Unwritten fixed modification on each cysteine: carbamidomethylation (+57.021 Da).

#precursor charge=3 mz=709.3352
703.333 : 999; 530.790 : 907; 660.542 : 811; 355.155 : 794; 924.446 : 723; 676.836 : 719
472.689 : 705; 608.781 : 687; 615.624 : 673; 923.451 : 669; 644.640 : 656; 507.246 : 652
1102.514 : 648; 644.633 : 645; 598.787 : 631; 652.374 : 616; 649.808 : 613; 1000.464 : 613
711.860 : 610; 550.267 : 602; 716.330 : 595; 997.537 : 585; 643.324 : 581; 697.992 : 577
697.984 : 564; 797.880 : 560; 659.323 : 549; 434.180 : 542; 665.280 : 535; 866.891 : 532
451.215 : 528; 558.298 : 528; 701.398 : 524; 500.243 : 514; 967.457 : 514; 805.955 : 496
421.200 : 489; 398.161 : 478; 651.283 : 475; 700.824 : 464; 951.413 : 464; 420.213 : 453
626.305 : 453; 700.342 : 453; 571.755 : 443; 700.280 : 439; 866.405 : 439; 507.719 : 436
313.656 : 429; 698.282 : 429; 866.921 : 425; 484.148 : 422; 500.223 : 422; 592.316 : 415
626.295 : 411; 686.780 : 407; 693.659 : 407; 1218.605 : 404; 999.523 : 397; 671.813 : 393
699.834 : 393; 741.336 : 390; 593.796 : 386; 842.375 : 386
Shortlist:
* GHSIHYDGFISATNHDQAR 0.90
Matched intensity: 21%; Bonds covered: 8 of 18; Source protein: Phosphoenolpyruvate carboxykinase [GTP] (pckG, A0ABY6HWC6); Residues: 73-91; Protein's organism: Candidatus Lokiarchaeum; Neutral mass: 2124.984 Da; Residues whose order the peaks leave open: G1-H2, S3-I4, D7-F9, S11-A12, T13-N14, H15-R19
Ion assignments:
y5^2+ 313.656
y7^2+ 421.200
y9^2+ 500.243
b9^2+ 507.719
b11-18^2+ 598.787
y5 626.305
y17^3+ 644.640
y12-18^2+ 649.808
prec-18^3+ 703.333
y13^2+ 716.330
y14^2+ 797.880
y15^2+ 866.405
b18-18^2+ 967.457

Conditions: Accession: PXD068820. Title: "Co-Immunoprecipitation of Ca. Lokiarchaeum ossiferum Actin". Source species: Candidatus Lokiarchaeum ossiferum. Recorded for this sample: material: formaldehyde-crosslinked cell lysate; treatment: IgG beads (control); extract: immunoprecipitation, on-bead digest. The protease used was trypsin. Source instrument: timsTOF HT.